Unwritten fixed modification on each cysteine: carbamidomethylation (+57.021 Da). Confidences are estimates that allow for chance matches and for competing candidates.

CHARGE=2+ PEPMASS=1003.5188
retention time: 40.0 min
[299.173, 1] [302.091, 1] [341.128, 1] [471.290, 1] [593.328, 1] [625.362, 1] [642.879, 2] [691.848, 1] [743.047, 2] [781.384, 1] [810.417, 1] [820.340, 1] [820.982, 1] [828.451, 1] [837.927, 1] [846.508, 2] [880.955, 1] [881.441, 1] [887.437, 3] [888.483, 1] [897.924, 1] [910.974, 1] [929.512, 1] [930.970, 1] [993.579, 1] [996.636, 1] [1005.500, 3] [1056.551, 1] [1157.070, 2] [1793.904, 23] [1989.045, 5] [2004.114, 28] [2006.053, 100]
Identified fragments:
| m/z | ion |
|---|---|
| 1793.904 | y15 |
| 625.362 | b6 |
Candidate sequences:
1. VLPVTDNQLEFCKEVSK (weak)

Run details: The sample analysed here came from Arabidopsis thaliana. Sample conditions: material: seedlings; time: 10 days; extract: anti-GFP immunoprecipitation. The digesting enzyme was trypsin. Fragmentation was carried out by CID, with timsTOF Pro as the instrument.